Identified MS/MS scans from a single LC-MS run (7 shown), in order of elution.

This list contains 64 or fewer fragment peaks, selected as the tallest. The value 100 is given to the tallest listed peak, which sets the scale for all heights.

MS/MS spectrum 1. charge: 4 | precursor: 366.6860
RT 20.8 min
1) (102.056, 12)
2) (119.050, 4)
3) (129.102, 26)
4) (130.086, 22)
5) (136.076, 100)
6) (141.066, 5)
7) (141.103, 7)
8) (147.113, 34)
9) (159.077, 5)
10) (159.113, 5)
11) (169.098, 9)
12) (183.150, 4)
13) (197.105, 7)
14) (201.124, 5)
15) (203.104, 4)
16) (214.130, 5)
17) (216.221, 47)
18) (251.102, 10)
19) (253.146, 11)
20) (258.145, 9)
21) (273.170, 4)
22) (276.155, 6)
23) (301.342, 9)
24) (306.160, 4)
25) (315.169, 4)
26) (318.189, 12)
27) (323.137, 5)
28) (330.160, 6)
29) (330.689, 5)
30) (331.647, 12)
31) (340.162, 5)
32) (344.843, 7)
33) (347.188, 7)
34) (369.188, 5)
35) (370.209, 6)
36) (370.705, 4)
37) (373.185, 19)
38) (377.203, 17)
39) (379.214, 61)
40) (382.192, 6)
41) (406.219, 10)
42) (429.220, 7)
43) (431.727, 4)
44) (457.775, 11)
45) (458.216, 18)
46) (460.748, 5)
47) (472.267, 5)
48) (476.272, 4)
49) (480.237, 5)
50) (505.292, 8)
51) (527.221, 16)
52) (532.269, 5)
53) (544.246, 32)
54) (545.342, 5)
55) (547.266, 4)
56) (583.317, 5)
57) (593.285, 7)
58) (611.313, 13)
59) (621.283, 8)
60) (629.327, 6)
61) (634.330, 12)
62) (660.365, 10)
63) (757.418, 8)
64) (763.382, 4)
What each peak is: 147.113 [y1], 276.155 [y2], 545.342 [y4], 273.170 [y4^2], 660.365 [y5], 330.689 [y5^2], 757.418 [y6], 379.214 [y6^2], 253.146 [y6^3], 460.748 [y7^2], 214.130 [b2], 429.220 [b4], 544.246 [b5], 129.102 [y1-18], 130.086 [y1-17], 258.145 [y2-18], 370.209 [y6-18^2], 370.705 [y6-17^2], 197.105 [b2-17], 527.221 [b5-17], 369.188 [int PDR], 611.313 [int PDRLE], 102.056 [imm(E)], 136.076 [imm(Y)]
Potential peptides:
1. GRSQDYPDRLEK (near certain, 99%)
Calculated mass: 1462.7165 Da
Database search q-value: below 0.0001
Protein: Regulating synaptic membrane exocytosis protein 1 (Rims1, Q99NE5)
Residues: 344-355
Protein's organism: Mus musculus
Precursor neutral mass: 1462.715 Da
Order taken from the database: G1-R2, S3-Q4, R9-L10

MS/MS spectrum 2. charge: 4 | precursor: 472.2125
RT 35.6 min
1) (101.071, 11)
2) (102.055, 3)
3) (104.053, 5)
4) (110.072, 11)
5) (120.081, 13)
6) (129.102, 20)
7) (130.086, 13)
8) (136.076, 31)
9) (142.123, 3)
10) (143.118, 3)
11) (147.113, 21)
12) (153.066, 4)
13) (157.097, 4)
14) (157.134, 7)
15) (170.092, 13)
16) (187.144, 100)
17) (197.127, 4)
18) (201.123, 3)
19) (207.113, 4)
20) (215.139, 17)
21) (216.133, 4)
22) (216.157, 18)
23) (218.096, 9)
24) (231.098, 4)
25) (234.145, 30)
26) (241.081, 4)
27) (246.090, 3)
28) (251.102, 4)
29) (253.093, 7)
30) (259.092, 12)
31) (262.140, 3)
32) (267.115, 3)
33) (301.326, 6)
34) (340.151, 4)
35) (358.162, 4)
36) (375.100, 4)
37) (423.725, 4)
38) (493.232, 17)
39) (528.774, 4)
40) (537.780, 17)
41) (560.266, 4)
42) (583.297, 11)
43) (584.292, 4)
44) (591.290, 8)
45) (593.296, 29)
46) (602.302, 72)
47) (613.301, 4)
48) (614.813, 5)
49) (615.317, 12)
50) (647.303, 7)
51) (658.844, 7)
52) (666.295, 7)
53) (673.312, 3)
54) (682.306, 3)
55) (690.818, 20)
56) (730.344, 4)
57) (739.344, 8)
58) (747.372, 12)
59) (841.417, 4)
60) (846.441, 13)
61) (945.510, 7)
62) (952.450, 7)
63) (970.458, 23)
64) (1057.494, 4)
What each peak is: 147.113 [y1], 262.140 [y2], 560.266 [y8^2], 647.303 [y10^2], 690.818 [y11^2], 739.344 [y12^2], 493.232 [y12^3], 246.090 [b2], 129.102 [y1-18], 130.086 [y1-17], 682.306 [y11-17^2], 730.344 [y12-18^2], 218.096 [a2], 104.053 [imm(M)], 110.072 [imm(H)], 136.076 [imm(Y)]
Potential peptides:
1. NMYPSSSHYTRNWDK (near certain, 99%)
Calculated mass: 1884.8213 Da
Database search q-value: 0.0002
Protein: Protein SGT1 homolog (Sugt1, Q9CX34)
Residues: 246-260
Protein's organism: Mus musculus
Precursor neutral mass: 1884.821 Da
Order taken from the database: N1-M2, H8-W13

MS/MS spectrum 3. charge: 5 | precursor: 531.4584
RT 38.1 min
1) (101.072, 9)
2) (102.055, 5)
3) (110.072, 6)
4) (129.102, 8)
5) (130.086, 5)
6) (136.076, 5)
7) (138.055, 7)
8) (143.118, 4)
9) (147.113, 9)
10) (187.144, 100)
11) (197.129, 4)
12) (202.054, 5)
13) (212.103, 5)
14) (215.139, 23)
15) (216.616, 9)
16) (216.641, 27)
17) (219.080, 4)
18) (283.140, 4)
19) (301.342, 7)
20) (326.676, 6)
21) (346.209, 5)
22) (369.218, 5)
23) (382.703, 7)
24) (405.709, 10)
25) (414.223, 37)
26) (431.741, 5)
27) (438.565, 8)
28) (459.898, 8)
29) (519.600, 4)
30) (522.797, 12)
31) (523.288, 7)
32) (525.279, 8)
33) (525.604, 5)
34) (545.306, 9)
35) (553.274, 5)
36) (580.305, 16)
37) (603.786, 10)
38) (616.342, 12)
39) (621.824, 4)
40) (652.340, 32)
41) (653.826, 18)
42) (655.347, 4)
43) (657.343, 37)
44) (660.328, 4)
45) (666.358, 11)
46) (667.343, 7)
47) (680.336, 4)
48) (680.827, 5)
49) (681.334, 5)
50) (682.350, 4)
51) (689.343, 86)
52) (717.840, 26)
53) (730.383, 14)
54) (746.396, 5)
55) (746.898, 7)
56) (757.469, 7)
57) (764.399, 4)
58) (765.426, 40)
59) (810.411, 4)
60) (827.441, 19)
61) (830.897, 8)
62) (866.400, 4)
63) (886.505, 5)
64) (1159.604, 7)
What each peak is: 147.113 [y1], 346.209 [y3], 667.343 [y6], 764.399 [y7], 382.703 [y7^2], 603.786 [b11^2], 660.328 [b12^2], 717.840 [b13^2], 830.897 [b15^2], 866.400 [b16^2], 129.102 [y1-18], 130.086 [y1-17], 746.396 [y7-18], 101.072 [imm(Q)], 102.055 [imm(E)], 110.072 [imm(H)], 136.076 [imm(Y)]
Potential peptides:
1. TGEGHRREPADLDPEAASPAYSQAK (very likely, 90%)
Calculated mass: 2652.2528 Da
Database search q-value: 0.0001
Protein: Isoform 6 of Unconventional myosin-XVIIIa (Myo18a, Q9JMH9-6)
Residues: 323-347
Protein's organism: Mus musculus
Precursor neutral mass: 2652.256 Da
Order taken from the database: T1-D11, P14-E15, A17-S18, A20-S22, Q23-A24
Probable second peptide in the scan: VPRSPDLPNAAQAQK (3+), giving 197.129 [b2], 545.306 [y5], 616.342 [y6], 652.340 [b6], 730.383 [y7], 765.426 [b7], 827.441 [y8]

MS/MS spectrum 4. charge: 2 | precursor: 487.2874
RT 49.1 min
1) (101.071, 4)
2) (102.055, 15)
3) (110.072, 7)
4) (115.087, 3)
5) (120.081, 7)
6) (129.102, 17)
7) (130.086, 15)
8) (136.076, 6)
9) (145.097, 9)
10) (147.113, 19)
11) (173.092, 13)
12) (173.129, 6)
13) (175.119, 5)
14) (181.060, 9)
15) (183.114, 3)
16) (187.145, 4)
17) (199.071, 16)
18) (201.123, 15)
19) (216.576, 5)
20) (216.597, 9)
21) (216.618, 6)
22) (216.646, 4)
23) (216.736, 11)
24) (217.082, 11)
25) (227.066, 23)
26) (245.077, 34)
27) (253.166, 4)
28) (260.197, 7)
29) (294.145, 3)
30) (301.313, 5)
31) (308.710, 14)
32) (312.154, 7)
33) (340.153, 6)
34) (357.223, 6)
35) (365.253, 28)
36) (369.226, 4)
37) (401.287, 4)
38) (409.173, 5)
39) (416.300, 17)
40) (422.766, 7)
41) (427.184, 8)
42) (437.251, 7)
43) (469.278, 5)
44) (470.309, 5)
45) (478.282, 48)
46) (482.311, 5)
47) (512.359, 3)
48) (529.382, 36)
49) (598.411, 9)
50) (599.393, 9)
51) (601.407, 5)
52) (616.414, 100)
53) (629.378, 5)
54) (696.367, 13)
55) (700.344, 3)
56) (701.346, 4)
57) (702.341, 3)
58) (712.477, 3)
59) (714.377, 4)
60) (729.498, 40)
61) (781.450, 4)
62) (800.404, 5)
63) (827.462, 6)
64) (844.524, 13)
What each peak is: 147.113 [y1], 260.197 [y2], 416.300 [y3], 529.382 [y4], 616.414 [y5], 308.710 [y5^2], 729.498 [y6], 365.253 [y6^2], 844.524 [y7], 422.766 [y7^2], 245.077 [b2], 714.377 [b6], 827.462 [b7], 129.102 [y1-18], 130.086 [y1-17], 512.359 [y4-17], 599.393 [y5-17], 712.477 [y6-17], 227.066 [b2-18], 340.153 [b3-18], 427.184 [b4-18], 696.367 [b6-18], 102.055 [a1], 217.082 [a2], 478.282 [precursor-18^2], 173.129 [int LS-28], 183.114 [int LS-18], 201.123 [int LS], 357.223 [int SLR], 470.309 [int LSLR]
Potential peptides:
1. EDLSLRLK (near certain, 99%)
Calculated mass: 972.5604 Da
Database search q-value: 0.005
Protein: Glutaredoxin-3 (Glrx3, Q9CQM9)
Residues: 133-140
Protein's organism: Mus musculus
Precursor neutral mass: 972.560 Da
Order taken from the database: none

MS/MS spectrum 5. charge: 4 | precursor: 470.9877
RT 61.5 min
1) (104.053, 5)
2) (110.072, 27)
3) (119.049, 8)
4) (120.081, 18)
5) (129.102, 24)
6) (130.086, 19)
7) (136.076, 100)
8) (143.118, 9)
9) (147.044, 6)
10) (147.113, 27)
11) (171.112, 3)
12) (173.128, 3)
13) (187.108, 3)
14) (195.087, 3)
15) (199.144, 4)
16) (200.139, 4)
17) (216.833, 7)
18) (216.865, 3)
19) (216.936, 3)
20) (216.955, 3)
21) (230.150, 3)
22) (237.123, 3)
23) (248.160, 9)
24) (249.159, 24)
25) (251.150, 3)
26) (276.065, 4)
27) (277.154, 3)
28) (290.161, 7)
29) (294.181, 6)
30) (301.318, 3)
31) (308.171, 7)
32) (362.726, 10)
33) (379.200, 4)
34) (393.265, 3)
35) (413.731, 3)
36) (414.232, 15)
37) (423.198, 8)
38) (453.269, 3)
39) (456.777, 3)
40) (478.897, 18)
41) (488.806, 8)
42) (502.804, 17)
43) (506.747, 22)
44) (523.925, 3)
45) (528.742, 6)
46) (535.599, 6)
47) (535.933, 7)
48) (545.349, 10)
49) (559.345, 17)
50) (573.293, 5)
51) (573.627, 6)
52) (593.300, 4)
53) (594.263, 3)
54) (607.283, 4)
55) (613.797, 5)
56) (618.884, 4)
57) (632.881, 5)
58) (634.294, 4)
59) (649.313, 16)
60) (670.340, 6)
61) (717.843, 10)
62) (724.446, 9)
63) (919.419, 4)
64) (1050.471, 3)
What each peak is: 147.113 [y1], 248.160 [y2], 379.200 [y3], 506.747 [y8^2], 649.313 [y11^2], 717.843 [y12^2], 478.897 [y12^3], 535.599 [y14^3], 573.293 [y15^3], 277.154 [b2], 129.102 [y1-18], 130.086 [y1-17], 230.150 [y2-18], 249.159 [a2], 143.118 [int LG-28], 171.112 [int LG], 195.087 [int HG], 251.150 [int LH], 308.171 [int GLH], 423.198 [int HGLD], 104.053 [imm(M)], 110.072 [imm(H)], 136.076 [imm(Y)], 535.933 [y14^3 iso1], 573.627 [y15^3 iso1]
Potential peptides:
1. YLGLHGLDNRAYEMTK (near certain, 99%)
Calculated mass: 1879.9251 Da
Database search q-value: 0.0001
Protein: A-type potassium channel modulatory protein DPP6 (Dpp6, Q9Z218)
Residues: 695-710
Protein's organism: Mus musculus
Precursor neutral mass: 1879.922 Da
Order taken from the database: G3-L4, G6-D8, N9-E13

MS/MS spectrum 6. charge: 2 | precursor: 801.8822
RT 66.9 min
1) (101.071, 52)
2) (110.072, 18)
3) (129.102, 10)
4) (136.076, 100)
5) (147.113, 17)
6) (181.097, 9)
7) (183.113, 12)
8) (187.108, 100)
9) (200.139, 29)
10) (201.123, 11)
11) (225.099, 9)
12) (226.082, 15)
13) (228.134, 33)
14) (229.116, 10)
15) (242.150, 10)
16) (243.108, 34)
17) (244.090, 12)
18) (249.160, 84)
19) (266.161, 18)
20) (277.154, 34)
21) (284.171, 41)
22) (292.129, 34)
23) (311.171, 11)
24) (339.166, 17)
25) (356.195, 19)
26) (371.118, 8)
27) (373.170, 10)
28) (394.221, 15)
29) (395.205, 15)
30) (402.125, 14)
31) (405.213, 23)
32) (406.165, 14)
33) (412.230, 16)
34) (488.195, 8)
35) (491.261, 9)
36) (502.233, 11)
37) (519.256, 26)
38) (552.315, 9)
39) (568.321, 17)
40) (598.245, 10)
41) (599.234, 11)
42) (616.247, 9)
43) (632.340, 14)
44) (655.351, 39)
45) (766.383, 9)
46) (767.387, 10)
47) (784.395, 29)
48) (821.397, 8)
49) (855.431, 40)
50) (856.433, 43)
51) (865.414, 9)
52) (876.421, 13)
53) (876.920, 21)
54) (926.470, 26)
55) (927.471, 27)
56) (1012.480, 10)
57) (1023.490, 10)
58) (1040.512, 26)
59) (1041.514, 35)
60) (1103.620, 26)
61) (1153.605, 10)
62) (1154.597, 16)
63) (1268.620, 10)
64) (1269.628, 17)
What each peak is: 187.108 [y2], 502.233 [y9^2], 865.414 [b8], 1012.480 [b9], 101.071 [imm(Q)], 110.072 [imm(H)]
Potential peptides:
1. ATLQEGHQFLCSTPA (very likely, 90%)
Calculated mass: 1601.7508 Da
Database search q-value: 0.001
Protein: Bis(5'-nucleosyl)-tetraphosphatase [asymmetrical] (Nudt2, P56380)
Residues: 133-147
Protein's organism: Mus musculus
Precursor neutral mass: 1601.750 Da
Order taken from the database: A1-G6, H7-Q8, L10-T13, P14-A15

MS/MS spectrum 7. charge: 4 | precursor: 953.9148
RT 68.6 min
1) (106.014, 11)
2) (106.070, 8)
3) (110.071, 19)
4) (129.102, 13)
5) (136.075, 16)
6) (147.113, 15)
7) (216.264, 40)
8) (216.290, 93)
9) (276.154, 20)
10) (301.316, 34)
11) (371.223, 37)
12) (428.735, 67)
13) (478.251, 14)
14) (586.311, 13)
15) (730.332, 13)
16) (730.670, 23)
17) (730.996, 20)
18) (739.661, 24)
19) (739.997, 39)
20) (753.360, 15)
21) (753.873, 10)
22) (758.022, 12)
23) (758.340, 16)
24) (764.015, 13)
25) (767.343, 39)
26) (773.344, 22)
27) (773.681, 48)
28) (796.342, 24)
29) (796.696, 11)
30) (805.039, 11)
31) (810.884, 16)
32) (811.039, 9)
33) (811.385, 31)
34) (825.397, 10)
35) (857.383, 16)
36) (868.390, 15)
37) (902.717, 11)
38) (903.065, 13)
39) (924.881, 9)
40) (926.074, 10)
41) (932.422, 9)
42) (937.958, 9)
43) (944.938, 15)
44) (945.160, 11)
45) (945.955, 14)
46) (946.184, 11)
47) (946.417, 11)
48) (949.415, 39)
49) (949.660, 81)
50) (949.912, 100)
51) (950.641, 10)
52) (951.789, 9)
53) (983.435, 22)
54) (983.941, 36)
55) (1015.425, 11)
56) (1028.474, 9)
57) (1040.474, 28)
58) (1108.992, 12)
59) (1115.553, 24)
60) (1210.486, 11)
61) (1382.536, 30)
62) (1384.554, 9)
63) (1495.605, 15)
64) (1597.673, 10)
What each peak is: 147.113 [y1], 276.154 [y2], 478.251 [y4], 857.383 [y7], 1210.486 [y10], 1382.536 [y12], 1495.605 [y13], 371.223 [b6^2], 428.735 [b7^2], 753.360 [b13^2], 810.884 [b14^2], 983.435 [b17^2], 1040.474 [b19^2], 1108.992 [b20^2], 739.661 [b20^3], 773.344 [b21^3], 811.039 [b22^3], 868.390 [b24^3], 902.717 [b25^3], 129.102 [y1-18], 949.415 [precursor-18^4], 949.660 [precursor-17^4], 110.071 [imm(H)], 136.075 [imm(Y)], 739.997 [b20^3 iso1], 773.681 [b21^3 iso1], 949.912 [precursor-17^4 iso1], 983.941 [b17^2 iso1]
Potential peptides:
1. SRRLLDDISNGYDDTEDGGHTLGDCSYSYETTEK (very likely, 90%)
Calculated mass: 3811.6391 Da
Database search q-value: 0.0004
Protein: Microtubule-associated protein 1B (Map1b, P14873)
Residues: 1976-2009
Protein's organism: Mus musculus
Precursor neutral mass: 3811.630 Da
Order taken from the database: S1-D6, I8-D13, T15-D17, G23-D24, S26-Y27, S28-E30

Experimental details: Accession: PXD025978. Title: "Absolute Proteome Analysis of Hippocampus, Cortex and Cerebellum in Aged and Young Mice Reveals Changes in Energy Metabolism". Sample species: Mus musculus. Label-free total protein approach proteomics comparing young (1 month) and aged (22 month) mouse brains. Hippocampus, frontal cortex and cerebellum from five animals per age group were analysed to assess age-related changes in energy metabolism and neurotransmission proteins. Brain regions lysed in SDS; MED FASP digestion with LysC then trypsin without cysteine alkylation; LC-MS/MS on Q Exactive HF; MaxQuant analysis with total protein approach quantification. Sample details: strain: C57BL/10J; extract: SDS lysate, MED FASP LysC and trypsin digest. Proteins were proteolysed with trypsin. These are HCD spectra acquired on Q Exactive HF.